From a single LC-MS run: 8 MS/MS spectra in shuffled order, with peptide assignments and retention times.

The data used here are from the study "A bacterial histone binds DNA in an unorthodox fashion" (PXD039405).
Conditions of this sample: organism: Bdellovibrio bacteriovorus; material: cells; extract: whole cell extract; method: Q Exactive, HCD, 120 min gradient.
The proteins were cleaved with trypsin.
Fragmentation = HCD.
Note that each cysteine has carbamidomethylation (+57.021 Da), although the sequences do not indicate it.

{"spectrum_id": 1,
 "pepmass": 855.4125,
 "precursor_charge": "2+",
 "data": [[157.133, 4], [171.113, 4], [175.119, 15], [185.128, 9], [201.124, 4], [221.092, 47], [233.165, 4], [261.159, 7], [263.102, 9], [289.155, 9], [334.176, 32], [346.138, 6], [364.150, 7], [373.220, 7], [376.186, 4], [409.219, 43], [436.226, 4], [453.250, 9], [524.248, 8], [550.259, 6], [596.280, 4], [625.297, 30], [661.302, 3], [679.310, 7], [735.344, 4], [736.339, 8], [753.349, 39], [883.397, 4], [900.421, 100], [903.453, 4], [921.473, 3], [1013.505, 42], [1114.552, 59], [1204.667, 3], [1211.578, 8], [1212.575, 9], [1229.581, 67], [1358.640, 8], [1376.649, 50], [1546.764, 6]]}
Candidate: YGLFDTLFQTDSFR, probability 99%
Interpreted peaks: 175.119 (y1 +R) | 409.219 (y3 +SF) | 524.248 (y4 +D) | 625.297 (y5 +T) | 753.349 (y6 +Q) | 900.421 (y7 +F) | 1013.505 (y8 +L) | 1114.552 (y9 +T) | 1229.581 (y10 +D) | 1376.649 (y11 +F) | 1546.764 (y13 +GL) | 221.092 (b2 +YG) | 334.176 (b3 +L) | 735.344 (y6-H2O) | 883.397 (y7-NH3) | 1211.578 (y10-H2O) | 1358.640 (y11-H2O) | 679.310 (b6-H2O) | 171.113 (internal GL) | 233.165 (internal LF-CO) | 261.159 (internal LF) | 263.102 (internal FD) | 346.138 (internal FDT-H2O) | 364.150 (internal FDT) | 376.186 (internal LFD) | 1212.575 (y10-H2O 13C)
RT: 139.7 min

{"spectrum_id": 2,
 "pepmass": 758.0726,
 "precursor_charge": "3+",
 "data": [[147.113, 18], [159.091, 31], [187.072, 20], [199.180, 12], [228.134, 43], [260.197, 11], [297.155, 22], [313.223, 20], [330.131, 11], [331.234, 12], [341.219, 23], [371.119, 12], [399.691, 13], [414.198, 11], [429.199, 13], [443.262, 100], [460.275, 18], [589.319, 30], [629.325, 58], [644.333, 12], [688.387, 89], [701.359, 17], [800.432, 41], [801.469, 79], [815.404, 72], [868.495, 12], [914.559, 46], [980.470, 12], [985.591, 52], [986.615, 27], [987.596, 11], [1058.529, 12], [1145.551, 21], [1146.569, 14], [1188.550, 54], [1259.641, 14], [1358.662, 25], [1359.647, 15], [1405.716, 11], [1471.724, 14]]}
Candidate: KWDTLGVGESDVALIVEEALK, probability 99%
Interpreted peaks: 147.113 (y1 +K) | 260.197 (y2 +L) | 331.234 (y3 +A) | 460.275 (y4 +E) | 589.319 (y5 +E) | 688.387 (y6 +V) | 801.469 (y7 +I) | 914.559 (y8 +L) | 985.591 (y9 +A) | 644.333 (b5) | 701.359 (b6 +G) | 800.432 (b7 +V) | 1188.550 (b11) | 1358.662 (b13 +VA) | 1471.724 (b14 +L) | 313.223 (y3-H2O) | 187.072 (internal GE) | 330.131 (internal EEA) | 429.199 (internal VEEA) | 159.091 (immonium W)
RT: 137.7 min

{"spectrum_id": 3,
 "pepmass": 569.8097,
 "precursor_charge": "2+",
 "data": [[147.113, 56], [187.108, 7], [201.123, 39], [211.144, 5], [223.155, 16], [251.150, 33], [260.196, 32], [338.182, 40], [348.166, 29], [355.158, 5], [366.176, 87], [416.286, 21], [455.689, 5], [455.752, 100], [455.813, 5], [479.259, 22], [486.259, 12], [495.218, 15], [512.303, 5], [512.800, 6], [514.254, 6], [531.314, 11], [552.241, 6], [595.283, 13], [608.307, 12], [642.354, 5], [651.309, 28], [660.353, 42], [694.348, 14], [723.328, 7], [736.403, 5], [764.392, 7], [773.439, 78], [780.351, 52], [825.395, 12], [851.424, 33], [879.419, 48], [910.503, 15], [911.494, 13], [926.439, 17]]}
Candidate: DLHLEDGVIK, probability 99%
Interpreted peaks: 147.113 (y1 +K) | 260.196 (y2 +I) | 416.286 (y4 +GV) | 531.314 (y5 +D) | 660.353 (y6 +E) | 773.439 (y7 +L) | 910.503 (y8 +H) | 455.752 (y8++) | 366.176 (b3 +DLH) | 479.259 (b4 +L) | 608.307 (b5 +E) | 723.328 (b6 +D) | 780.351 (b7 +G) | 879.419 (b8 +V) | 642.354 (y6-H2O) | 348.166 (b3-H2O) | 201.123 (a2) | 338.182 (a3) | 851.424 (a8) | 223.155 (internal LH-CO) | 251.150 (internal LH) | 495.218 (internal HLED)
RT: 83.7 min

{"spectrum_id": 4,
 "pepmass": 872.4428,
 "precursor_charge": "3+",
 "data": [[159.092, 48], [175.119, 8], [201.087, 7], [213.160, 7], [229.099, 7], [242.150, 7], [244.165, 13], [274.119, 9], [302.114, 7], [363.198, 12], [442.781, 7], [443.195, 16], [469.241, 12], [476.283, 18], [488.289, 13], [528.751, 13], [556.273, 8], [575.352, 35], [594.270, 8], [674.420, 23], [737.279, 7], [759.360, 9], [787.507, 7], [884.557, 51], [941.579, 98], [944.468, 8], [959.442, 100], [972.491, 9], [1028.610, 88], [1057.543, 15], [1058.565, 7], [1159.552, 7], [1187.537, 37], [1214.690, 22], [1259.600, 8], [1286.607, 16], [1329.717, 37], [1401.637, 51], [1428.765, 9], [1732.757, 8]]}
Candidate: AESALRDTDPMVDWSGPLVVLTSR, probability 99%
Interpreted peaks: 175.119 (y1 +R) | 363.198 (y3 +TS) | 476.283 (y4 +L) | 575.352 (y5 +V) | 674.420 (y6 +V) | 787.507 (y7 +L) | 884.557 (y8 +P) | 442.781 (y8++) | 941.579 (y9 +G) | 1028.610 (y10 +S) | 1214.690 (y11 +W) | 1329.717 (y12 +D) | 201.087 (b2 +AE) | 959.442 (b9) | 528.751 (b10++ +P) | 1187.537 (b11 +M) | 594.270 (b11++) | 1286.607 (b12 +V) | 1401.637 (b13 +D) | 213.160 (internal LV) | 229.099 (internal PM) | 274.119 (internal WS) | 302.114 (internal DW) | 443.195 (internal DPMV) | 159.092 (immonium W)
RT: 131.2 min

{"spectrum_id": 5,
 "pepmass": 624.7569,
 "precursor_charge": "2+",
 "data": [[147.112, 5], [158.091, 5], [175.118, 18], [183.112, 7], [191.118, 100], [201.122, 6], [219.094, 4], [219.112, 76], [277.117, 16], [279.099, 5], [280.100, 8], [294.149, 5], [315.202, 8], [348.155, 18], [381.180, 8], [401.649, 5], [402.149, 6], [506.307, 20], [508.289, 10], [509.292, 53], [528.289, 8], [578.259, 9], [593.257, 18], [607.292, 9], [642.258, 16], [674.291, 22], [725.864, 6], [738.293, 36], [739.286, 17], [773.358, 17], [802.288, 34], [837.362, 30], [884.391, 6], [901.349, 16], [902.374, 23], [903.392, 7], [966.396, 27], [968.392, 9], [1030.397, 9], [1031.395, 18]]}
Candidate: AFEVCNM(+15.99)SM(+15.99)K, probability 99%
Interpreted peaks: 147.112 (y1 +K) | 294.149 (y2 +M(+15.99)) | 381.180 (y3 +S) | 642.258 (y5 +NM(+15.99)) | 802.288 (y6 +C) | 401.649 (y6++) | 901.349 (y7 +V) | 1030.397 (y8 +E) | 219.112 (b2 +AF) | 348.155 (b3 +E) | 578.259 (y5-CH4SO) | 738.293 (y6-CH4SO) | 837.362 (y7-CH4SO) | 966.396 (y8-CH4SO) | 191.118 (a2) | 277.117 (internal FE)
RT: 51.4 min

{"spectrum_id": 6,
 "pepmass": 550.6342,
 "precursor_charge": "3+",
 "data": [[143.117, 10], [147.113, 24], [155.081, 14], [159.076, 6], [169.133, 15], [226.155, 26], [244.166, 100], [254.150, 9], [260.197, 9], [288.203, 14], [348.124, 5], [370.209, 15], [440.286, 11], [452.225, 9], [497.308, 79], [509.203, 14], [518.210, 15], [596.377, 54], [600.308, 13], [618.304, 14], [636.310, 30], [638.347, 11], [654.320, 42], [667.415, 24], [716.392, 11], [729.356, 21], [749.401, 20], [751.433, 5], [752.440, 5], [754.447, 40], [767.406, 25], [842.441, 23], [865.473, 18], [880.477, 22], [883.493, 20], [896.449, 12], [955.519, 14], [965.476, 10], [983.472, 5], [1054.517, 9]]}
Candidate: GIGHSTTIESAVGPVPK, probability 99%
Interpreted peaks: 147.113 (y1 +K) | 244.166 (y2 +P) | 440.286 (y4 +PV) | 497.308 (y5 +G) | 596.377 (y6 +V) | 667.415 (y7 +A) | 754.447 (y8 +S) | 883.493 (y9 +E) | 452.225 (b5) | 654.320 (b7 +TT) | 767.406 (b8 +I) | 896.449 (b9 +E) | 983.472 (b10 +S) | 1054.517 (b11 +A) | 226.155 (y2-H2O) | 865.473 (y9-H2O) | 636.310 (b7-H2O) | 749.401 (b8-H2O) | 965.476 (b10-H2O) | 143.117 (a2) | 155.081 (internal GP) | 159.076 (internal SA) | 254.150 (internal VGP)
Likely co-fragmented peptide: AM(+15.99)ELYNTLK (2+), giving 260.197 (y2) | 348.124 (b3) | 638.347 (y5) | 751.433 (y6) | 880.477 (y7)
RT: 68.1 min

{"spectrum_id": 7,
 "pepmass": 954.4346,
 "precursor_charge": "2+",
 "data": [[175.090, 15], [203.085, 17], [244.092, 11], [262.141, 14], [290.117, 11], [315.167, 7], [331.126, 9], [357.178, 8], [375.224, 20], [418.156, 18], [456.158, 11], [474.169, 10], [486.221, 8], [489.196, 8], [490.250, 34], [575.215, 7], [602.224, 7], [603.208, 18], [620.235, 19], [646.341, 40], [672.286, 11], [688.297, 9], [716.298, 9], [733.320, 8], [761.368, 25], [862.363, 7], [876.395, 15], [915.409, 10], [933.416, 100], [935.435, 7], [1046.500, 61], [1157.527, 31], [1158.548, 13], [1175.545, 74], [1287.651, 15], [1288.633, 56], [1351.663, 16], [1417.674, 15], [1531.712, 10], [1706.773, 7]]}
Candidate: MASSNEIEIGDDGVDLDK, probability 99%
Interpreted peaks: 262.141 (y2 +DK) | 375.224 (y3 +L) | 490.250 (y4 +D) | 646.341 (y6 +GV) | 761.368 (y7 +D) | 876.395 (y8 +D) | 933.416 (y9 +G) | 1046.500 (y10 +I) | 1175.545 (y11 +E) | 1288.633 (y12 +I) | 1417.674 (y13 +E) | 1531.712 (y14 +N) | 203.085 (b2 +MA) | 290.117 (b3 +S) | 620.235 (b6 +SNE) | 733.320 (b7 +I) | 862.363 (b8 +E) | 915.409 (y9-H2O) | 1157.527 (y11-H2O) | 474.169 (b5-NH3) | 602.224 (b6-H2O) | 603.208 (b6-NH3) | 716.298 (b7-NH3) | 175.090 (a2) | 244.092 (internal NE) | 331.126 (internal SNE) | 357.178 (internal NEI) | 418.156 (internal SSNE) | 486.221 (internal NEIE)
RT: 104.2 min

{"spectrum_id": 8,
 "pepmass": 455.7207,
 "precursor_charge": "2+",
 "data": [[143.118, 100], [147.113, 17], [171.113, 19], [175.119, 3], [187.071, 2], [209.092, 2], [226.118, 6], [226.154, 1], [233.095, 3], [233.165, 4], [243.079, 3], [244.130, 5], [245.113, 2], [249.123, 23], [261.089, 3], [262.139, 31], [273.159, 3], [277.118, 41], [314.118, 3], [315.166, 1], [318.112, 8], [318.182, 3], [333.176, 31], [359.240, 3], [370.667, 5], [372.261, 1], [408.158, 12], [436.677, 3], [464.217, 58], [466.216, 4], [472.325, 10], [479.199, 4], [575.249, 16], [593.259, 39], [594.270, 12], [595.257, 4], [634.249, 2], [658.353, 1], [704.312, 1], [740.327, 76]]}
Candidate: GLFEMADK, probability 99%
Interpreted peaks: 147.113 (y1 +K) | 262.139 (y2 +D) | 333.176 (y3 +A) | 464.217 (y4 +M) | 593.259 (y5 +E) | 740.327 (y6 +F) | 370.667 (y6++) | 171.113 (b2 +GL) | 318.182 (b3 +F) | 244.130 (y2-H2O) | 245.113 (y2-NH3) | 315.166 (y3-H2O) | 575.249 (y5-H2O) | 143.118 (a2) | 187.071 (internal AD) | 233.095 (internal EM-CO) | 243.079 (internal EM-H2O) | 249.123 (internal FE-CO) | 261.089 (internal EM) | 277.118 (internal FE) | 318.112 (internal MAD) | 408.158 (internal FEM) | 479.199 (internal FEMA)
RT: 90.8 min